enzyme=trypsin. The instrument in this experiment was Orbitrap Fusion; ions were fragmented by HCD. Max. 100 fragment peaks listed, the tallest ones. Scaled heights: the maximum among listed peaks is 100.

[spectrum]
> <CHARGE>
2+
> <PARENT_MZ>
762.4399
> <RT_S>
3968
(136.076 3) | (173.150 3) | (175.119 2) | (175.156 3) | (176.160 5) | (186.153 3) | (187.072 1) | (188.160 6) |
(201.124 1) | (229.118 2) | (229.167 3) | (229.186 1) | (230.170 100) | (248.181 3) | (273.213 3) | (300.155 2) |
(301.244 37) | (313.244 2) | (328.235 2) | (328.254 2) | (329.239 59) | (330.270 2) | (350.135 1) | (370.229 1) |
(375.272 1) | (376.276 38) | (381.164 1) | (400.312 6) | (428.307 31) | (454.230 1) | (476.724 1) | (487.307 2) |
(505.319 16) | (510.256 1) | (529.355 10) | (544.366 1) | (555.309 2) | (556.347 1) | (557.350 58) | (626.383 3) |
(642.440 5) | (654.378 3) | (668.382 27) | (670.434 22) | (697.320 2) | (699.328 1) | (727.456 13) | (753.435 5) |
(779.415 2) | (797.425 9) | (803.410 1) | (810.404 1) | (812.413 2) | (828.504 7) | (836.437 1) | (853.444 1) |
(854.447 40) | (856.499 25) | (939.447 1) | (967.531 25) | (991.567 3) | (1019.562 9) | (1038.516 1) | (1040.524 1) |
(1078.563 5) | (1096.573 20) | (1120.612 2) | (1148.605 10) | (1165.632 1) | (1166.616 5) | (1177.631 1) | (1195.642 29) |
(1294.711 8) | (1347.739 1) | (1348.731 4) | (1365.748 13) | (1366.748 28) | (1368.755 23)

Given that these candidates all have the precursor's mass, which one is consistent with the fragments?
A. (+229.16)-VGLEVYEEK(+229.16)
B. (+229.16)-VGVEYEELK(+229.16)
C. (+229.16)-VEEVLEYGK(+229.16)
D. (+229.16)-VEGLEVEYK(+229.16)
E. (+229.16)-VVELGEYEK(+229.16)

(E)
Number of matched b and y ions: 8 for A, 4 for B, 4 for C, 6 for D and 16 for E.

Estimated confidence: confident
What each peak is: imm Y 136.076 | internal-GE 187.072 | internal-VE-CO 201.124 | internal-VE 229.118 | tag ion 230.170 | internal-ELG 300.155 | a1 301.244 | b1 329.239 | internal-GEY 350.135 | y1 376.276 | a2 400.312 | b2 428.307 | y2-H2O 487.307 | y2 505.319 | a3 529.355 | b3 557.350 | a4 642.440 | y3 668.382 | b4 670.434 | b5 727.456 | p-H2O 2+ 753.435 | y4-H2O 779.415 | y4 797.425 | a6 828.504 | y5-H2O 836.437 | y5 854.447 | b6 856.499 | y6 967.531 | a7 991.567 | b7 1019.562 | y7-H2O 1078.563 | y7 1096.573 | a8 1120.612 | b8 1148.605 | y8-H2O 1177.631 | y8 1195.642